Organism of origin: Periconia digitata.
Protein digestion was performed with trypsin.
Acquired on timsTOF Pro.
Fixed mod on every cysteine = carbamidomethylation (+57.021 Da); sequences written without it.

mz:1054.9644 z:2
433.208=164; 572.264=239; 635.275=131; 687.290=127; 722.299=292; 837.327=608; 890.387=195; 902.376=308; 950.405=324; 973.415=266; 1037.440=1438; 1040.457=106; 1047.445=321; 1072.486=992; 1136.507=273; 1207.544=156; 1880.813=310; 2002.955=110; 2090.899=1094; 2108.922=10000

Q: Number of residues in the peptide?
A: 20 residues.

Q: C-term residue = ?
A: R (arginine).

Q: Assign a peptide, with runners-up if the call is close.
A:
1. DITNQNSEAVSLDSSDSNGR (confident, 99%)

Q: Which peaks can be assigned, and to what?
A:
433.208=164 y4; 572.264=239 b5; 635.275=131 y6; 687.290=127 ?; 722.299=292 y7; 837.327=608 y8; 890.387=195 y17^2+; 902.376=308 b8; 950.405=324 y9; 973.415=266 b9; 1037.440=1438 y10; 1040.457=106 ?; 1047.445=321 ?; 1072.486=992 b10; 1136.507=273 y11; 1207.544=156 y12; 1880.813=310 y18; 2002.955=110 ?; 2090.899=1094 ?; 2108.922=10000 prec

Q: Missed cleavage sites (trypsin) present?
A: No, none.